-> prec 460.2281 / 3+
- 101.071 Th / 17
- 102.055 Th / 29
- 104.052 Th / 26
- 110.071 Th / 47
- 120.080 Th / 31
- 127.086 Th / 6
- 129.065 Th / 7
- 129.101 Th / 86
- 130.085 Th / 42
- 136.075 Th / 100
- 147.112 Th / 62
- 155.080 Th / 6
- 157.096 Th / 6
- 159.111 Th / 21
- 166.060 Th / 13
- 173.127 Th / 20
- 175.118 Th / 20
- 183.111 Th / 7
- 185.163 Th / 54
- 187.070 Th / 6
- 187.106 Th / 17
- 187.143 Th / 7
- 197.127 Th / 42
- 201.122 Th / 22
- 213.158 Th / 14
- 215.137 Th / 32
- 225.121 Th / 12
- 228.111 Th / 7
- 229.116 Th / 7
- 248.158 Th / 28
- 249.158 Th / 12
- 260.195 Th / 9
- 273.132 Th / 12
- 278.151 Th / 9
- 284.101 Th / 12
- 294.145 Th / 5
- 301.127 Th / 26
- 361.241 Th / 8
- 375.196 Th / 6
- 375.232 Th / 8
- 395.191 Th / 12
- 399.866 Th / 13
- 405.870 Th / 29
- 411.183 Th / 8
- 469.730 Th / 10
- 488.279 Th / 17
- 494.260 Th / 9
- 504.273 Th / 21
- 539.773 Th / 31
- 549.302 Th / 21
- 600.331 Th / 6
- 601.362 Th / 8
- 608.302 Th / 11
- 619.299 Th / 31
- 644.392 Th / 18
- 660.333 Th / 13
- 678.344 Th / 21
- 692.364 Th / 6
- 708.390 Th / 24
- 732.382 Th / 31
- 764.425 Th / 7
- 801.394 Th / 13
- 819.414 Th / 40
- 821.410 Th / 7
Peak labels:
- 101.071: imm Q
- 104.052: imm M
- 110.071: imm H
- 120.080: imm F
- 129.101: y(1)-H2O
- 130.085: y(1)-NH3
- 136.075: imm Y
- 147.112: y(1)
- 273.132: a(2)
- 278.151: y(2)
- 301.127: b(2)
- 405.870: y(10) 3+
- 539.773: y(9) 2+
- 608.302: y(10) 2+
Peptide call: YHTRPNFGQMK - 99%
Molecular formula: C61H91N19O16S
Intensity explained: 41%
Bond coverage: 4 of 10
From protein: Filamin B (FLNB, A0A671XTP3)
Residues: 77-87
Measured neutral mass: 1377.662 Da

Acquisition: Source species: Sparus aurata. Peptides were produced with trypsin as the protease. The instrument was Q Exactive.